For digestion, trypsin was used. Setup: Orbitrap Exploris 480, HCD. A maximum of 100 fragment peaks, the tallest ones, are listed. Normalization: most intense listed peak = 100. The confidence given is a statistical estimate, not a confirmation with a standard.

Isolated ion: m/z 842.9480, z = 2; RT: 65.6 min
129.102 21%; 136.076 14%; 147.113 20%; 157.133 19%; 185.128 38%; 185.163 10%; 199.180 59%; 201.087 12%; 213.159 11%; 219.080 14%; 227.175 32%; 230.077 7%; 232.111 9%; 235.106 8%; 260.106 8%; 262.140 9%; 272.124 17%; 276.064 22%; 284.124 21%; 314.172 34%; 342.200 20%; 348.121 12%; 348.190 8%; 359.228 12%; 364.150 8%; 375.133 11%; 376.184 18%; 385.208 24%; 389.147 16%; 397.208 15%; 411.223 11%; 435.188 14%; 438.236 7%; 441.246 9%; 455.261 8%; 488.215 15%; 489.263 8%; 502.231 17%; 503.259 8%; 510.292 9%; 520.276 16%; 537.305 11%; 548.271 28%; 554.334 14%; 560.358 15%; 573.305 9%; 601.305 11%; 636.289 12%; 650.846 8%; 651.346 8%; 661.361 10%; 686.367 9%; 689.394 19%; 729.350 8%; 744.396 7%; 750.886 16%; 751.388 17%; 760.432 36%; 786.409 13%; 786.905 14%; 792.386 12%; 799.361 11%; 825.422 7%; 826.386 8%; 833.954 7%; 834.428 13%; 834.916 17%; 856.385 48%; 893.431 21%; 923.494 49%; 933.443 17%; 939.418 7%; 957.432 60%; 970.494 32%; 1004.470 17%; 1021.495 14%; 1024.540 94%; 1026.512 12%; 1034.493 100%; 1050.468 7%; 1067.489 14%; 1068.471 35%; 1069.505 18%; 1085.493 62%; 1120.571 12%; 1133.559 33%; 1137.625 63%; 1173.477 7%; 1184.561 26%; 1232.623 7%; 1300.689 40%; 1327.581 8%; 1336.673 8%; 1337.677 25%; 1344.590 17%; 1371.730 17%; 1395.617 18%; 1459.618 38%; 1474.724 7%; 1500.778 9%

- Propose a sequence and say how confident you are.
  {"IAEAYLTYAEASVRK": "99%"}

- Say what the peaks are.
  147.113 → y1
689.394 → y6
760.432 → y7
923.494 → y8
1024.540 → y9
1137.625 → y10
1300.689 → y11
650.846 → y11++
1371.730 → y12
686.367 → y12++
1500.778 → y13
750.886 → y13++
786.409 → y14++
185.128 → b2
314.172 → b3
385.208 → b4
548.271 → b5
661.361 → b6
129.102 → y1-H2O
744.396 → b7-H2O
157.133 → a2
520.276 → a5
834.428 → p-NH3++
272.124 → internal-AEA
348.190 → internal-AYL
364.150 → internal-EAY
435.188 → internal-AEAY
136.076 → imm Y
651.346 → y11++ M+1
751.388 → y13++ M+1
786.905 → y14++ M+1
Another precursor seems to contribute: ILDC(+57.02)VQTGYM(+15.99)LNDK (2+, m/z 843.39): b2 227.175, y2 262.140, b3 342.200, y3 376.184, y4 489.263, b4 502.231, b5 601.305, y6 799.361, y7 856.385, y8 957.432, y9 1085.493, y10 1184.561, y11 1344.590, y12 1459.618